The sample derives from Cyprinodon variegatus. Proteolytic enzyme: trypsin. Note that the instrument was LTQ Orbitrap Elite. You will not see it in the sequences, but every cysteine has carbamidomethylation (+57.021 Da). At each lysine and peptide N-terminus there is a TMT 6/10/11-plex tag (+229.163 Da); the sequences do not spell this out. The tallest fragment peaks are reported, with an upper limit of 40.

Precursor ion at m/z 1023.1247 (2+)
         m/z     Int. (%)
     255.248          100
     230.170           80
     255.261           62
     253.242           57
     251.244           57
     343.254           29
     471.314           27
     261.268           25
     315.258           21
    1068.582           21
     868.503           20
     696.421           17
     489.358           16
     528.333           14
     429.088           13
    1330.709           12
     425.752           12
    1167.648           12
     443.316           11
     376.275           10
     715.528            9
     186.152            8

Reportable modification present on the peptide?
No modification to report.

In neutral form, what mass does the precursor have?
Computed: 2044.235 Da. Method: (m/z − 1.00728) × 2.

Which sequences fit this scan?
LQGPATAAEVYLILK (confidence 0.99)

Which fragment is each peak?
376.275	y1
489.358	y2
715.528	y4
343.254	b1
471.314	b2
528.333	b3
696.421	b5
868.503	b7
1068.582	b9
1167.648	b10
1330.709	b11
315.258	a1
443.316	a2
230.170	cleaved tag

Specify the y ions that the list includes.
y1, y2 and y4.